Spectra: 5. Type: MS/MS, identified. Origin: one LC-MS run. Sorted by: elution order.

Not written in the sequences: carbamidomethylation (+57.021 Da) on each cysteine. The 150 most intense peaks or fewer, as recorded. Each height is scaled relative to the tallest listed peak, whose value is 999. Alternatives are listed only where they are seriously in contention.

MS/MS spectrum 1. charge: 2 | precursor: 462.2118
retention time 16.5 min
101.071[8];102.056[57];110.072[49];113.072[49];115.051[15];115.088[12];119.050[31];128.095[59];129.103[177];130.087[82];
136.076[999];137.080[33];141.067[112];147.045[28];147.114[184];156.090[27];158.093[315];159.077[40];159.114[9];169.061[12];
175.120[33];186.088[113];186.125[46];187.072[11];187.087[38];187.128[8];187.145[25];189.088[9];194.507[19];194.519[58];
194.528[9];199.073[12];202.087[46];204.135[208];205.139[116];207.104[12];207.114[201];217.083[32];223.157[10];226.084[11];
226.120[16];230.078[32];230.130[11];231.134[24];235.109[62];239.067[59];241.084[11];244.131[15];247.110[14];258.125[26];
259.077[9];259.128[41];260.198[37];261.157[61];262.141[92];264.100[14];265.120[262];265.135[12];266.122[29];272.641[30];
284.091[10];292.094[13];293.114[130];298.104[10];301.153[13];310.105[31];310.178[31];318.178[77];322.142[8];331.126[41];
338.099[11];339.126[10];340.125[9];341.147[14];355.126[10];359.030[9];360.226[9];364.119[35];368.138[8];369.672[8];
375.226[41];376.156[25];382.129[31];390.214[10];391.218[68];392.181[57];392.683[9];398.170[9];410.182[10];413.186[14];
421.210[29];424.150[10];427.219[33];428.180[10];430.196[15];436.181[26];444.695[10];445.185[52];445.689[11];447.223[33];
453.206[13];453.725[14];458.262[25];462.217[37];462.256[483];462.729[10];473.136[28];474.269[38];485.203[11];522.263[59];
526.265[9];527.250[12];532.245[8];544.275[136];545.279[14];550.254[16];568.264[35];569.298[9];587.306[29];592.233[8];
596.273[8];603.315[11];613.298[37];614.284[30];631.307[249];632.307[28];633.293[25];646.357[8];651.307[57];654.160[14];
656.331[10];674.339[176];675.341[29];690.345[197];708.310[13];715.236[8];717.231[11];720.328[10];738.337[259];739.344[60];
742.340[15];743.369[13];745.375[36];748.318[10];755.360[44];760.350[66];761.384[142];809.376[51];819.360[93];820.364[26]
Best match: YESPENGK (confidence 99%)
Theoretical neutral mass: 922.4032 Da; From protein: Myeloid cell nuclear differentiation antigen (MNDA, P41218); Organism: Homo sapiens; Observed mass: 922.409 Da; Order not shown by the fragments: none
Identified fragments: 102.056 = E immonium, 129.103 = y1-H2O, 130.087 = y1-NH3, 136.076 = Y immonium, 137.080 = Y immonium isotope, 147.114 = y1, 186.125 = y2-H2O, 187.128 = y2-H2O isotope, 204.135 = y2, 265.120 = a2, 266.122 = a2 isotope, 272.641 = y5++, 293.114 = b2, 301.153 = y3-NH3, 318.178 = y3, 341.147 = int. PEN, 398.170 = int. PENG, 428.180 = int. SPEN, 430.196 = y4-NH3, 447.223 = y4, 453.206 = p-H2O++, 526.265 = y5-H2O, 527.250 = y5-NH3, 544.275 = y5, 545.279 = y5 isotope, 613.298 = y6-H2O, 614.284 = y6-NH3, 631.307 = y6, 632.307 = y6 isotope, 742.340 = y7-H2O, 760.350 = y7

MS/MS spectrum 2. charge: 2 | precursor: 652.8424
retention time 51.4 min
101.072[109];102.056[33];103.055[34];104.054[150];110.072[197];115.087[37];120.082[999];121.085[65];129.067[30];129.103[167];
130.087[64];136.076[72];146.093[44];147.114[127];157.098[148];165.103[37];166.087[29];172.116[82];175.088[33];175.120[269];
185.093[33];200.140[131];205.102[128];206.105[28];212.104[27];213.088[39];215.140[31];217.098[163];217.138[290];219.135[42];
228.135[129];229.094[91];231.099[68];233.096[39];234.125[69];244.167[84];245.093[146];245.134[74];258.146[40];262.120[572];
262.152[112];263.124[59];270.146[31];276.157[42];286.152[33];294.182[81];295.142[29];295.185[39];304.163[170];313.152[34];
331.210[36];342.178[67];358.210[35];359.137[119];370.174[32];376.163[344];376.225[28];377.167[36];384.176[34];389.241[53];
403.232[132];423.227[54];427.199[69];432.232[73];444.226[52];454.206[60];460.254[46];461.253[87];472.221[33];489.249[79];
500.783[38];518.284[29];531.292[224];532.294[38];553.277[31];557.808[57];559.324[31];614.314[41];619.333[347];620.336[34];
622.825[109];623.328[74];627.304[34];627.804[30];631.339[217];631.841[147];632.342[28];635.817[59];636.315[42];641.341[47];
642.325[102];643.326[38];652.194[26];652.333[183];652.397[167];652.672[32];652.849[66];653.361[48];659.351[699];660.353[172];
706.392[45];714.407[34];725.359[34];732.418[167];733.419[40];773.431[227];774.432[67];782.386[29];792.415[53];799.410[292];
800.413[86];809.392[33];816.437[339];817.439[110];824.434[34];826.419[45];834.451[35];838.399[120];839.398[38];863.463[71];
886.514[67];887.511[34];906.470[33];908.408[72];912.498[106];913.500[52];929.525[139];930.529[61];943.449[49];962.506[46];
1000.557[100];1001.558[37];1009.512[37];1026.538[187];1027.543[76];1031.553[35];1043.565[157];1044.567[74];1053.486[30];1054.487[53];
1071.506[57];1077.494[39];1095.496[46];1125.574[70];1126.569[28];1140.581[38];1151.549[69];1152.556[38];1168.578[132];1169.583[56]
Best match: FNNLR(+0.98)QQVER (confidence 99%)
Theoretical neutral mass: 1303.6633 Da; From protein: Periplakin (PPL, O60437); Organism: Homo sapiens; Observed mass: 1303.670 Da; Order not shown by the fragments: F1-N2
Identified fragments: 101.072 = Q immonium, 102.056 = E immonium, 120.082 = F immonium, 121.085 = F immonium isotope, 175.120 = y1, 200.140 = int. NL-CO, 228.135 = int. NL, 229.094 = int. NN, 234.125 = a2, 245.093 = b2-NH3, 262.120 = b2, 263.124 = b2 isotope, 286.152 = y2-H2O, 304.163 = y2, 342.178 = int. NNL, 359.137 = b3-NH3, 376.163 = b3, 377.167 = b3 isotope, 403.232 = y3, 461.253 = a4, 472.221 = b4-NH3, 489.249 = b4, 531.292 = y4, 532.294 = y4 isotope, 641.341 = y5-H2O, 642.325 = y5-NH3, 643.326 = y5-NH3 isotope, 659.351 = y5, 660.353 = y5 isotope, 799.410 = y6-NH3, 800.413 = y6-NH3 isotope, 816.437 = y6, 817.439 = y6 isotope, 912.498 = y7-NH3, 913.500 = y7-NH3 isotope, 929.525 = y7, 930.529 = y7 isotope, 1026.538 = y8-NH3, 1027.543 = y8-NH3 isotope, 1043.565 = y8, 1044.567 = y8 isotope, 1140.581 = y9-NH3

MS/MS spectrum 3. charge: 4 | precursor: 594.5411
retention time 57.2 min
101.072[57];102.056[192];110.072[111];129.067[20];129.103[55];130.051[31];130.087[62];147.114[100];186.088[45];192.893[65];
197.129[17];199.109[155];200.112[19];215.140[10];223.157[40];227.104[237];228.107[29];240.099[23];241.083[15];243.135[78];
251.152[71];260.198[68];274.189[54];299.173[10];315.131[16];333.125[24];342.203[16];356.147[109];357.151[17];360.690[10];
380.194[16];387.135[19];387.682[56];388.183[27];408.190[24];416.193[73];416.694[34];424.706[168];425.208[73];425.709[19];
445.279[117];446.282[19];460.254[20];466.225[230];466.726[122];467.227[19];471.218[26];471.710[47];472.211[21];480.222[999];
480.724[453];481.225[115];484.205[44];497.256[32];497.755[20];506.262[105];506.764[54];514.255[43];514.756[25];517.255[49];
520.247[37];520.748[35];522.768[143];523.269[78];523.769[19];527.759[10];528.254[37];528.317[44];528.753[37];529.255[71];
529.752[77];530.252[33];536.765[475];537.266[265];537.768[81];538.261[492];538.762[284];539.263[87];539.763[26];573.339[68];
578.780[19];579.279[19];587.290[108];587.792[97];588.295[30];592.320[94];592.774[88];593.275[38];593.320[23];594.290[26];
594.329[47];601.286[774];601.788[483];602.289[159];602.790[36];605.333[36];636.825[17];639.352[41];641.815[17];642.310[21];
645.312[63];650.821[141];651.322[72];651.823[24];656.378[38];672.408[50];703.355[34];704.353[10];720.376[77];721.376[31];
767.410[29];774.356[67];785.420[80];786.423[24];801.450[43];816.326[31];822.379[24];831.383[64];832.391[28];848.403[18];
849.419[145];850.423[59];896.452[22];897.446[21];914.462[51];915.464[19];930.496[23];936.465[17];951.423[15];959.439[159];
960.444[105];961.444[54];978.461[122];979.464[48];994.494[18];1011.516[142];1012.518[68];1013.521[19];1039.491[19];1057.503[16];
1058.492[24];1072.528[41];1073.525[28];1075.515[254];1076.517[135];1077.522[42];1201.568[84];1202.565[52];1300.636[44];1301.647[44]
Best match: HLEHQEGQLEVPEEQM(+15.99)GQLK (confidence 99%)
Theoretical neutral mass: 2374.1223 Da; From protein: Involucrin (IVL, P07476); Organism: Homo sapiens; Observed mass: 2374.135 Da; Order not shown by the fragments: H1-L2, G17-Q18
Identified fragments: 101.072 = Q immonium, 102.056 = E immonium, 110.072 = H immonium, 129.103 = y1-H2O, 130.087 = y1-NH3, 147.114 = y1, 186.088 = int. GQ, 197.129 = int. VP, 199.109 = int. PE-CO, 200.112 = int. PE-CO isotope, 215.140 = int. LE-CO, 223.157 = a2, 227.104 = int. PE, 228.107 = int. PE isotope, 243.135 = int. LE, 251.152 = b2, 260.198 = y2, 299.173 = int. GQL, 315.131 = int. QEG, 333.125 = int. QM(+15.99)G, 342.203 = int. LEV, 356.147 = int. PEE, 357.151 = int. PEE isotope, 360.690 = y6++, 380.194 = b3, 387.682 = b6++, 388.183 = b6++ isotope, 416.193 = b7++, 416.694 = b7++ isotope, 445.279 = y4, 446.282 = y4 isotope, 471.218 = b8-H2O++, 471.710 = b8-NH3++, 472.211 = b8-NH3++ isotope, 480.222 = b8++, 480.724 = b8++ isotope, 481.225 = b8++ 2nd isotope, 484.205 = int. PEEQ, 506.262 = y9-CH4SO++, 506.764 = y9-CH4SO++ isotope, 517.255 = b4, 527.759 = b9-H2O++, 528.254 = b9-NH3++, 528.317 = y5-CH4SO, 528.753 = b9-NH3++ isotope, 529.255 = y9-H2O++, 529.752 = y9-NH3++, 530.252 = y9-NH3++ isotope, 536.765 = b9++, 537.266 = b9++ isotope, 537.768 = b9++ 2nd isotope, 538.261 = y9++, 538.762 = y9++ isotope, 539.263 = y9++ 2nd isotope, 539.763 = y9++ 3rd isotope, 579.279 = y10-NH3++, 592.320 = y5, 592.774 = b10-NH3++, 593.275 = b10-NH3++ isotope, 593.320 = y5 isotope, 601.286 = b10++, 601.788 = b10++ isotope, 602.289 = b10++ 2nd isotope, 602.790 = b10++ 3rd isotope, 641.815 = b11-H2O++, 642.310 = b11-NH3++, 645.312 = b5, 650.821 = b11++, 651.322 = b11++ isotope, 651.823 = b11++ 2nd isotope, 656.378 = y6-CH4SO, 703.355 = y6-NH3, 704.353 = y6-NH3 isotope, 720.376 = y6, 721.376 = y6 isotope, 774.356 = b6, 785.420 = y7-CH4SO, 786.423 = y7-CH4SO isotope, 831.383 = b7, 832.391 = b7 isotope, 849.419 = y7, 850.423 = y7 isotope, 914.462 = y8-CH4SO, 915.464 = y8-CH4SO isotope, 959.439 = b8, 960.444 = b8 isotope, 961.444 = b8 2nd isotope, 978.461 = y8, 979.464 = y8 isotope, 1011.516 = y9-CH4SO, 1012.518 = y9-CH4SO isotope, 1013.521 = y9-CH4SO 2nd isotope, 1057.503 = y9-H2O, 1072.528 = b9, 1073.525 = b9 isotope, 1075.515 = y9, 1076.517 = y9 isotope, 1077.522 = y9 2nd isotope, 1201.568 = b10, 1202.565 = b10 isotope, 1300.636 = b11, 1301.647 = b11 isotope
Probably co-isolated: SGNEEVLADVR (2+, m/z 594.80): 274.189 = y2, 460.254 = y4, 573.339 = y5, 672.408 = y6, 801.450 = y7, 930.496 = y8

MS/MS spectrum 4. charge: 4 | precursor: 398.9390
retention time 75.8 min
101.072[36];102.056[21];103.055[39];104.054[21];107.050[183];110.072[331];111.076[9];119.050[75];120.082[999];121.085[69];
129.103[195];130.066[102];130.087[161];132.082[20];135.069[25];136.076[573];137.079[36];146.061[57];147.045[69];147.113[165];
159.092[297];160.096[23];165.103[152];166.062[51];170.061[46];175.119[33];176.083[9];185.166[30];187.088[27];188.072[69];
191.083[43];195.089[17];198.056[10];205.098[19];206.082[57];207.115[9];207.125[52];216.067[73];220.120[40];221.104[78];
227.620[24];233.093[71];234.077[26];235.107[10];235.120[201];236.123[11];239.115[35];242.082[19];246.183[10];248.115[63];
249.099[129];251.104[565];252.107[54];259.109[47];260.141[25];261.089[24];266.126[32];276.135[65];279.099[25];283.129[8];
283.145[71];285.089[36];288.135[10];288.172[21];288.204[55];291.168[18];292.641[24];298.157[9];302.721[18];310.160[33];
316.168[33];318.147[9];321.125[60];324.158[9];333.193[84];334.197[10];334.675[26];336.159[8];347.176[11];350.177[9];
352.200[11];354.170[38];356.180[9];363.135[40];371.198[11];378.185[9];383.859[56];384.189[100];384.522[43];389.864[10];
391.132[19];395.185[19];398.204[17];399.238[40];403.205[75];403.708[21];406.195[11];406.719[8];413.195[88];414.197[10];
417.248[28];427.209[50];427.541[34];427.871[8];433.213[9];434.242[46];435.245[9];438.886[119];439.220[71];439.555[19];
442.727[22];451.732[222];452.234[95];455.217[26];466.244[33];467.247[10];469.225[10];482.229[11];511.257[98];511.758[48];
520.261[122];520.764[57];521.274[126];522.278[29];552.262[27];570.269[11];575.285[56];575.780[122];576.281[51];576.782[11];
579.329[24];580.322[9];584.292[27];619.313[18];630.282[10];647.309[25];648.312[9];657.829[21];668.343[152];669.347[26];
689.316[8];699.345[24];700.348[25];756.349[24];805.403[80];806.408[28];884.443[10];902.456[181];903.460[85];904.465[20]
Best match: DYFQHPHFSTWK (confidence 99%)
Theoretical neutral mass: 1591.7208 Da; From protein: Cytosolic phospholipase A2 beta (PLA2G4B, P0C869); Organism: Homo sapiens; Observed mass: 1591.727 Da; Order not shown by the fragments: D1-Y2
Identified fragments: 101.072 = Q immonium, 110.072 = H immonium, 111.076 = H immonium isotope, 120.082 = F immonium, 121.085 = F immonium isotope, 129.103 = y1-H2O, 130.087 = y1-NH3, 136.076 = Y immonium, 137.079 = Y immonium isotope, 147.113 = y1, 159.092 = W immonium, 160.096 = W immonium isotope, 207.115 = int. FS-CO, 207.125 = int. HP-CO, 235.107 = int. FS, 235.120 = int. HP, 236.123 = int. HP isotope, 251.104 = a2, 252.107 = a2 isotope, 260.141 = int. TW-CO, 261.089 = b2-H2O, 266.126 = int. QH, 276.135 = int. FQ, 279.099 = b2, 288.135 = int. TW, 316.168 = y2-NH3, 318.147 = int. FST-H2O, 333.193 = y2, 334.197 = y2 isotope, 334.675 = y5++, 336.159 = int. FST, 347.176 = y8+++, 389.864 = y9+++, 403.205 = y6++, 403.708 = y6++ isotope, 413.195 = int. FQH, 414.197 = int. FQH isotope, 434.242 = y3, 435.245 = y3 isotope, 438.886 = y10+++, 439.220 = y10+++ isotope, 439.555 = y10+++ 2nd isotope, 442.727 = y7-H2O++, 451.732 = y7++, 452.234 = y7++ isotope, 469.225 = int. PHFS, 511.257 = y8-H2O++, 511.758 = y8-H2O++ isotope, 520.261 = y8++, 520.764 = y8++ isotope, 521.274 = y4, 522.278 = y4 isotope, 570.269 = int. PHFST, 575.285 = y9-H2O++, 575.780 = y9-NH3++, 576.281 = y9-NH3++ isotope, 576.782 = y9-NH3++ 2nd isotope, 584.292 = y9++, 657.829 = y10++, 668.343 = y5, 669.347 = y5 isotope, 756.349 = int. PHFSTW, 805.403 = y6, 806.408 = y6 isotope, 884.443 = y7-H2O, 902.456 = y7, 903.460 = y7 isotope, 904.465 = y7 2nd isotope

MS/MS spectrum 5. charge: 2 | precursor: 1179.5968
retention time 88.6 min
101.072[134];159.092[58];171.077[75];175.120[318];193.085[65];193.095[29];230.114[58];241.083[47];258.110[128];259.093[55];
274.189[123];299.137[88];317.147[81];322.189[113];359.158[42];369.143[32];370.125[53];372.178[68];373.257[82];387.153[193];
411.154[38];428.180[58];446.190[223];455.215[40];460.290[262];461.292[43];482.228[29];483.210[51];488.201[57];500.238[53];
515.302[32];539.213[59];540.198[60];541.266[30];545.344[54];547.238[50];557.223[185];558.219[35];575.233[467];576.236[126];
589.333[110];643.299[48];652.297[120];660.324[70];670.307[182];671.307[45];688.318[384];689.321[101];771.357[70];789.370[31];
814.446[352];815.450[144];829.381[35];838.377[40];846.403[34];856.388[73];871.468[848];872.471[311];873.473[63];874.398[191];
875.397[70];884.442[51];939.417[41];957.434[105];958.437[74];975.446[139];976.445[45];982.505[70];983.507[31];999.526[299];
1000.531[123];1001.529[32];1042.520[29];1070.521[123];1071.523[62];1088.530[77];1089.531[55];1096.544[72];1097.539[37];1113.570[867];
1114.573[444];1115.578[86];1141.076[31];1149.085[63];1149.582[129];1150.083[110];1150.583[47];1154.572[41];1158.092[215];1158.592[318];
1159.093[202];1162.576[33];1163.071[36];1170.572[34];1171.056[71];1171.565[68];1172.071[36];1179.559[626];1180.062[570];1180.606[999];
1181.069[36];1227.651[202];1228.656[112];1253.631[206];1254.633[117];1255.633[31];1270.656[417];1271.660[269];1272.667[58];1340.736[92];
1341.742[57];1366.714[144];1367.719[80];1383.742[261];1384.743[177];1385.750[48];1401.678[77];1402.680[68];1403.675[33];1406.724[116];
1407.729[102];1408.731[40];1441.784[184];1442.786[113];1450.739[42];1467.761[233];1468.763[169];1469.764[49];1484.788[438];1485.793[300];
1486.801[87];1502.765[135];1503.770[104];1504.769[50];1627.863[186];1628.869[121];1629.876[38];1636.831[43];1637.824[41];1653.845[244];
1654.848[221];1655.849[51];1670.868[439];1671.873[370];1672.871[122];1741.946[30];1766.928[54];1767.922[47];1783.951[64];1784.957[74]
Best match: STQEEIWTLR(+0.98)NQGPQESVVR (confidence 99%)
Theoretical neutral mass: 2357.1612 Da; From protein: Periplakin (PPL, O60437); Organism: Homo sapiens; Observed mass: 2357.179 Da; Order not shown by the fragments: S1-Q3, P14-Q15
Identified fragments: 101.072 = Q immonium, 159.092 = W immonium, 171.077 = b2-H2O, 175.120 = y1, 230.114 = int. TQ, 241.083 = int. EE-H2O, 258.110 = int. QE, 259.093 = int. EE, 274.189 = y2, 299.137 = b3-H2O, 317.147 = b3, 359.158 = int. TQE, 369.143 = int. QEE-H2O, 372.178 = int. EEI, 373.257 = y3, 387.153 = int. QEE, 428.180 = b4-H2O, 446.190 = b4, 460.290 = y4, 461.292 = y4 isotope, 488.201 = int. TQEE, 500.238 = int. QEEI, 541.266 = int. PQESV, 547.238 = a5, 557.223 = b5-H2O, 575.233 = b5, 576.236 = b5 isotope, 589.333 = y5, 660.324 = a6, 670.307 = b6-H2O, 671.307 = b6-H2O isotope, 688.318 = b6, 689.321 = b6 isotope, 814.446 = y7, 815.450 = y7 isotope, 846.403 = a7, 856.388 = b7-H2O, 871.468 = y8, 872.471 = y8 isotope, 873.473 = y8 2nd isotope, 874.398 = b7, 875.397 = b7 isotope, 957.434 = b8-H2O, 958.437 = b8-H2O isotope, 975.446 = b8, 976.445 = b8 isotope, 982.505 = y9-NH3, 983.507 = y9-NH3 isotope, 999.526 = y9, 1000.531 = y9 isotope, 1001.529 = y9 2nd isotope, 1070.521 = b9-H2O, 1071.523 = b9-H2O isotope, 1088.530 = b9, 1089.531 = b9 isotope, 1096.544 = y10-NH3, 1097.539 = y10-NH3 isotope, 1113.570 = y10, 1114.573 = y10 isotope, 1115.578 = y10 2nd isotope, 1253.631 = y11-NH3, 1254.633 = y11-NH3 isotope, 1255.633 = y11-NH3 2nd isotope, 1270.656 = y11, 1271.660 = y11 isotope, 1272.667 = y11 2nd isotope, 1366.714 = y12-NH3, 1367.719 = y12-NH3 isotope, 1383.742 = y12, 1384.743 = y12 isotope, 1385.750 = y12 2nd isotope, 1467.761 = y13-NH3, 1468.763 = y13-NH3 isotope, 1469.764 = y13-NH3 2nd isotope, 1484.788 = y13, 1485.793 = y13 isotope, 1486.801 = y13 2nd isotope, 1653.845 = y14-NH3, 1654.848 = y14-NH3 isotope, 1655.849 = y14-NH3 2nd isotope, 1670.868 = y14, 1671.873 = y14 isotope, 1672.871 = y14 2nd isotope, 1766.928 = y15-NH3, 1767.922 = y15-NH3 isotope, 1783.951 = y15, 1784.957 = y15 isotope

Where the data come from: The sample was prepared from Homo sapiens. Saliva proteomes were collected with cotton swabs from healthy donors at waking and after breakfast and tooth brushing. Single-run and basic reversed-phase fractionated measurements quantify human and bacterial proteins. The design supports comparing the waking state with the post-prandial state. Sample conditions: material: saliva; clinical group: healthy. The digest was prepared with trypsin. MS2 fragmentation method: HCD.